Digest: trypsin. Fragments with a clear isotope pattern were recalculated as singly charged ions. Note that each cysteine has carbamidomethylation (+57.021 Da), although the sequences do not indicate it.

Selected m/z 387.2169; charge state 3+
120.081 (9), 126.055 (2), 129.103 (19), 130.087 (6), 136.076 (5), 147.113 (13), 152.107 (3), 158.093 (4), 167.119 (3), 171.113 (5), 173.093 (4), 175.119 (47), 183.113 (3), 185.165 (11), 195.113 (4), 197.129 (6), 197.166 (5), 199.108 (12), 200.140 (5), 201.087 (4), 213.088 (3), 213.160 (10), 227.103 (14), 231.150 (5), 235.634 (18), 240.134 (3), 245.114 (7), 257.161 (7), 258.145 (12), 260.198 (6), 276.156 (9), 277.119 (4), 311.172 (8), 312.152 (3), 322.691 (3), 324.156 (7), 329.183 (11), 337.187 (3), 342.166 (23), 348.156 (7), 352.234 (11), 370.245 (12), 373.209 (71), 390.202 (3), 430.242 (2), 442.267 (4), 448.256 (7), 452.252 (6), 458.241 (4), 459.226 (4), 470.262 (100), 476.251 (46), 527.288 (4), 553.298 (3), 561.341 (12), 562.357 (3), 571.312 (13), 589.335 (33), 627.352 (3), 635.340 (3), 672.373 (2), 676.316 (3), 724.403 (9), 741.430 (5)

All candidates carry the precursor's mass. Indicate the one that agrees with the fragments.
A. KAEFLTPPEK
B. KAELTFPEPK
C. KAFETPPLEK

The answer is A, KAEFLTPPEK. The matched b and y ions number 10 for A, 7 for B and 4 for C.

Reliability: very high
Assignments: 120.081 [imm(F)]; 129.103 [y1-H2O]; 130.087 [y1-NH3]; 147.113 [y1]; 167.119 [int(PP-CO)]; 171.113 [int(TP-CO)]; 173.093 [int(AE-CO)]; 183.113 [b2-NH3]; 195.113 [int(PP)]; 199.108 [int(TP)]; 200.140 [b2]; 201.087 [int(AE)]; 227.103 [int(PE)]; 235.634 [y4++]; 258.145 [y2-H2O]; 276.156 [y2]; 277.119 [int(EF)]; 311.172 [b3-H2O]; 312.152 [b3-NH3]; 324.156 [int(PPE)]; 329.183 [b3]; 348.156 [int(AEF)]; 373.209 [y3]; 390.202 [int(EFL)]; 448.256 [a4]; 452.252 [y4-H2O]; 458.241 [b4-H2O]; 459.226 [b4-NH3]; 470.262 [y4]; 476.251 [b4]; 553.298 [y5-H2O]; 561.341 [a5]; 571.312 [y5]; 589.335 [b5]; 672.373 [b6-H2O]